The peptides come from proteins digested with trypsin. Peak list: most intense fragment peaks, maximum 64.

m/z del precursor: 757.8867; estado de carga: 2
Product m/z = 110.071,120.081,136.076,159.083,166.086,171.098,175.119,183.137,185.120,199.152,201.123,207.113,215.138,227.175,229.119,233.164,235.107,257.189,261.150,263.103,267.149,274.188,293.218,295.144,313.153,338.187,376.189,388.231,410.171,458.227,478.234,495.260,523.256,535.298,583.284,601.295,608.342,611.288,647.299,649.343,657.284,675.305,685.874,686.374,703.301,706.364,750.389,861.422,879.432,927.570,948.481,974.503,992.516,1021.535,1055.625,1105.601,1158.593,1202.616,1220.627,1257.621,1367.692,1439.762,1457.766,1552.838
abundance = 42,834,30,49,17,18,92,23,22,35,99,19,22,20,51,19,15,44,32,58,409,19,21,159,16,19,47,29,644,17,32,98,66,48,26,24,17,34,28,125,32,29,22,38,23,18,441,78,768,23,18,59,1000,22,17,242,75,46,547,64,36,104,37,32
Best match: FFDILETNFNVR [0.99]
Molecular formula: C71H103N17O20; Mass error: +1.5 ppm; Neutral mass: 1513.759 Da
Annotation: imm. F at 120.081, y1 at 175.119, int DI-CO at 201.123, int IL at 227.175, int DI at 229.119, int FD-CO at 235.107, int FD at 263.103, a2 at 267.149, y2 at 274.188, b2 at 295.144, int FDI at 376.189, y3 at 388.231, b3 at 410.171, int LETN at 458.227, a4 at 495.260, b4 at 523.256, y4 at 535.298, y5 at 649.343, y6 at 750.389, y7-H2O at 861.422, y7 at 879.432, y8-H2O at 974.503, y8 at 992.516, y9 at 1105.601, y10-H2O at 1202.616, y10 at 1220.627, y11 at 1367.692